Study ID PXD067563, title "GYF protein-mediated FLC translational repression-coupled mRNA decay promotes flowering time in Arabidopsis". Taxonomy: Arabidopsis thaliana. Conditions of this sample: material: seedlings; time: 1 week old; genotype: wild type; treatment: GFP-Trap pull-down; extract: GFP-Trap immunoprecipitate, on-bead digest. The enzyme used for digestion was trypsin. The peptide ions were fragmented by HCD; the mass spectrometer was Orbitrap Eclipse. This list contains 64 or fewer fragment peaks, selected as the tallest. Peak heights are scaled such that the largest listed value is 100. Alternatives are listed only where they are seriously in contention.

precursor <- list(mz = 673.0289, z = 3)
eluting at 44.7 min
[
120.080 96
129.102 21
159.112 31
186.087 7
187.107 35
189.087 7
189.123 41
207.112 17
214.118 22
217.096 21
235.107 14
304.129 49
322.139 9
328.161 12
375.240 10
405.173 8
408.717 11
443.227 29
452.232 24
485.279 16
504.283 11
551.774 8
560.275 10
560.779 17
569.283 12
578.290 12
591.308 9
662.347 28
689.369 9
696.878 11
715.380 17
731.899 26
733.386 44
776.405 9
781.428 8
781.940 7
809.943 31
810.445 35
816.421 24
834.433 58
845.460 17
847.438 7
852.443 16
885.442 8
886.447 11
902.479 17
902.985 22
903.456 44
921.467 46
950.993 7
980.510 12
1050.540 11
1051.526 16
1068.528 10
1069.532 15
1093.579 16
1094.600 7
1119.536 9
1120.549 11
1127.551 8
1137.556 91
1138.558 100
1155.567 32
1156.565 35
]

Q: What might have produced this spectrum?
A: VNNAGVANALIQHEWRPK (prob. 99%)

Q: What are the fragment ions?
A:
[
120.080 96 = n/a
129.102 21 = y1-18
159.112 31 = n/a
186.087 7 = n/a
187.107 35 = n/a
189.087 7 = n/a
189.123 41 = n/a
207.112 17 = n/a
214.118 22 = b2
217.096 21 = n/a
235.107 14 = n/a
304.129 49 = n/a
322.139 9 = n/a
328.161 12 = b3
375.240 10 = n/a
405.173 8 = n/a
408.717 11 = n/a
443.227 29 = n/a
452.232 24 = n/a
485.279 16 = n/a
504.283 11 = n/a
551.774 8 = n/a
560.275 10 = n/a
560.779 17 = n/a
569.283 12 = n/a
578.290 12 = n/a
591.308 9 = n/a
662.347 28 = n/a
689.369 9 = n/a
696.878 11 = n/a
715.380 17 = y5
731.899 26 = y12^2
733.386 44 = n/a
776.405 9 = n/a
781.428 8 = y13^2
781.940 7 = n/a
809.943 31 = y14^2
810.445 35 = y14^2 M+1
816.421 24 = n/a
834.433 58 = y6-18
845.460 17 = y15^2
847.438 7 = n/a
852.443 16 = y6
885.442 8 = n/a
886.447 11 = n/a
902.479 17 = y16^2
902.985 22 = y16^2 M+1
903.456 44 = n/a
921.467 46 = n/a
950.993 7 = y17-17^2
980.510 12 = y7
1050.540 11 = n/a
1051.526 16 = n/a
1068.528 10 = n/a
1069.532 15 = n/a
1093.579 16 = y8
1094.600 7 = n/a
1119.536 9 = n/a
1120.549 11 = n/a
1127.551 8 = n/a
1137.556 91 = n/a
1138.558 100 = n/a
1155.567 32 = n/a
1156.565 35 = n/a
]
Likely interfering peptide: KFVESAATSFSVA/2 at m/z 672.35, with y2 189.123, b3 375.240, b4 504.283, b5 591.308, b6 662.347, b7 733.386, b9 921.467, b10 1068.528, b11 1155.567